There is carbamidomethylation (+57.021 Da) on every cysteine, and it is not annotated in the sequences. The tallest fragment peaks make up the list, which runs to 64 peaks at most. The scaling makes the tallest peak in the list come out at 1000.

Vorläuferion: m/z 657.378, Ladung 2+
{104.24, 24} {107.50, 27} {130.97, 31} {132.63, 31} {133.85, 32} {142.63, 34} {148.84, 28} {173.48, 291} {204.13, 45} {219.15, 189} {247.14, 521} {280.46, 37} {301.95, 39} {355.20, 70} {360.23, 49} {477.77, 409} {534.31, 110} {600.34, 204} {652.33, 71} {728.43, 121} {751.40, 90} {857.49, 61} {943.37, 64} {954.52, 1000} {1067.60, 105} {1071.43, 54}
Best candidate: VFIPEKPAEVGK 99%
Mods: none | Molecular formula: C62H100N14O17 | Theoretical neutral mass: 1312.7391 Da | Explained intensity: 76% | Bond coverage: 5 of 11 | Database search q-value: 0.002 | From protein: ATP-dependent 6-phosphofructokinase (pfk1, B6JW37) | Position in protein: 407-418 | Species: Schizosaccharomyces japonicus | Precursor neutral mass: 1312.741 Da
Peak identities:
y9	954.52
b2	247.14
y9²⁺	477.77
y6	600.34
a2	219.15
y7	728.43
y10²⁺	534.31
y10	1067.60
int(PEKPAE)	652.33
b3	360.23
y2	204.13

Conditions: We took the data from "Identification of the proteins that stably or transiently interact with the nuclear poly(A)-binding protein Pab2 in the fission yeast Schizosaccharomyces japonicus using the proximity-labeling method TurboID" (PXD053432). organism=Schizosaccharomyces japonicus. Sample conditions: material: vegetative cells; genotype: parental strain (untagged); treatment: no bait (parental control); extract: streptavidin enrichment of biotinylated proteins. Digest: trypsin. Acquisition: HCD on Orbitrap Fusion.